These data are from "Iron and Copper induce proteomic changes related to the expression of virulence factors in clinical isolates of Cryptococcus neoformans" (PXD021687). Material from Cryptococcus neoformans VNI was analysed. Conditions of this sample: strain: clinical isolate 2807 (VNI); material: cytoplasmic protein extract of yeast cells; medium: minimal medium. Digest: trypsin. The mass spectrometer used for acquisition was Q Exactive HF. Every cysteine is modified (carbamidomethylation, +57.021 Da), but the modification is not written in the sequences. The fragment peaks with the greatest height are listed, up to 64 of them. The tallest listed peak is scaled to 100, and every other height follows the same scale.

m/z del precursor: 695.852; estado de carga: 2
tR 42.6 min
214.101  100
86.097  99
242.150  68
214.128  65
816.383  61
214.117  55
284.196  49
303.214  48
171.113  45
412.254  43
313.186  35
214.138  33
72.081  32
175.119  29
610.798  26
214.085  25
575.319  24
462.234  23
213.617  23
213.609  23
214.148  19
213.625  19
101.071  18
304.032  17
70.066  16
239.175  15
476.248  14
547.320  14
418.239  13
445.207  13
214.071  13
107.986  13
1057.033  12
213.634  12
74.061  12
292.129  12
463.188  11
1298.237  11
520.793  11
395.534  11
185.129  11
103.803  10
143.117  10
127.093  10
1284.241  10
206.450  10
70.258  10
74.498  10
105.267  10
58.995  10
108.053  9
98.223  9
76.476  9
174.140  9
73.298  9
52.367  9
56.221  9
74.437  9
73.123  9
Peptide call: VAIQYPGEDDKR 99%
Formula: C60H95N17O21
Explained intensity: 42%
Cleavages seen: 7 of 11
Source protein: mRNA export factor (CNAG_06077, J9VY13)
Organism: Cryptococcus neoformans
Precursor neutral mass: 1389.689 Da
Fragment ions:
mz,ion
175.119,y1+
303.214,y2+
418.239,y3+
816.383,y7+
610.798,y10++
171.113,b2+
284.196,b3+
412.254,b4+
575.319,b5+
143.117,a2+
547.320,a5+
313.186,internal AIQ
476.248,internal AIQY
70.066,imm P
72.081,imm V
86.097,imm L/I
101.071,imm Q